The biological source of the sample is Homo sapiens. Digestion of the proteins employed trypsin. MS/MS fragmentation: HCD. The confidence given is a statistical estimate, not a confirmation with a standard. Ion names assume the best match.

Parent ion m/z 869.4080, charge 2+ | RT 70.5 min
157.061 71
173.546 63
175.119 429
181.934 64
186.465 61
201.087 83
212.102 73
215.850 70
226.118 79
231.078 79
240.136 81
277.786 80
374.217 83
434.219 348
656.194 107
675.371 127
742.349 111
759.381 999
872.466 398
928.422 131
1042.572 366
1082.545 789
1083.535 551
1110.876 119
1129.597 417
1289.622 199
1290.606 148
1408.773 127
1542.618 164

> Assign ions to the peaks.
- y1, 175.12
- b2, 201.09
- y3, 434.22
- y6-17, 742.35
- y6, 759.38
- y7, 872.47
- y9, 1042.57
- y10, 1129.60

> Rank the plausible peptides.
AEM[+15.9949]TC[+57.0215]SGILPIDQMR 0.99

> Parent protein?
Large subunit GTPase 1 homolog (LSG1, Q9H089), residues 451 to 465.